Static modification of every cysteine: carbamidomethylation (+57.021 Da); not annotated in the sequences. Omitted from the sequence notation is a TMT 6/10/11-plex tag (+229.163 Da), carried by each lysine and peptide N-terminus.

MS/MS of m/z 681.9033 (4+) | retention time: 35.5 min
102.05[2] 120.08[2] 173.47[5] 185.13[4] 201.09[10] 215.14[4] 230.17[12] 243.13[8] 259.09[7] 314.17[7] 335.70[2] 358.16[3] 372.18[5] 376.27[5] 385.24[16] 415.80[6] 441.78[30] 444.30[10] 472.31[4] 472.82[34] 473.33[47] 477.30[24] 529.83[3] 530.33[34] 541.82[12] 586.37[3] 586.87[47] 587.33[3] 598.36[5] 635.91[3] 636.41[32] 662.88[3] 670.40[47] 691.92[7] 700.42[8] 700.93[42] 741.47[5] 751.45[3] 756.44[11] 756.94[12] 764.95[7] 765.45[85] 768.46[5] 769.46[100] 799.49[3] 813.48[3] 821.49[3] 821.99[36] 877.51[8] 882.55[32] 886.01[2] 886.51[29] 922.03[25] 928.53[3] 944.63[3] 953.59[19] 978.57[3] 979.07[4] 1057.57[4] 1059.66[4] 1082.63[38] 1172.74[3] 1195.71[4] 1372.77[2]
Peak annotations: y1 +K = 376.27 | y2 +P = 473.33 | y3^2 +K = 415.80 | y4 +N = 944.63 | y4^2 = 472.82 | y5 +D = 1059.66 | y5^2 = 530.33 | y6 +L = 1172.74 | y6^2 = 586.87 | y7^2 +V = 636.41 | y8^2 +E = 700.93 | y9^2 +E = 765.45 | y10^2 +I = 821.99 | y11^2 +E = 886.51 | y12^2 +A = 922.03 | y13^2 +L = 978.57 | b2 +LT = 444.30 | b4 +PE = 670.40 | b5 +V = 769.46 | b6 +L = 882.55 | b7 +A = 953.59 | b8 +E = 1082.63 | b9 +I = 1195.71 | y8-H2O^2 = 691.92 | y9-H2O^2 = 756.44 | y9-NH3^2 = 756.94 | y10-NH3^2 = 813.48 | y11-H2O^2 = 877.51 | b5-H2O = 751.45 | a5 = 741.47 | internal LA = 185.13 | internal AE = 201.09 | internal EI-CO = 215.14 | internal EI = 243.13 | internal EE = 259.09 | internal LAE = 314.17 | internal EEV = 358.16 | internal EIE = 372.18 | internal DNK = 587.33 | internal LDNK = 700.42 | Imm-E = 102.05 | cleaved tag = 230.17 | y13^2 isotope = 979.07
Candidates, best first: {"LTPEVLAEIEEVLDNKPK": 0.99}
Modified residues: only the fixed ones; Bonds covered: 15 of 17; Source protein: NADP-dependent oxidoreductase domain-containing protein (CTHT_0073980, G0SI00); Position in protein: 327-344; Protein's organism: Chaetomium thermophilum; Neutral mass: 2723.584 Da

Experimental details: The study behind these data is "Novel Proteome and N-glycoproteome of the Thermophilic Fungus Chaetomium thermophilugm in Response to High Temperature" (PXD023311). Organism: Thermochaetoides thermophila. Conditions of this sample: strain: CGMCC 3.17990; material: mycelium; medium: CCM medium; time: 3 days growth; temperature: 30, 50 and 55 °C mixed in one TMT set; fraction: 2. Proteins were cut into peptides with trypsin. Spectra from Q Exactive Plus, fragmentation method HCD.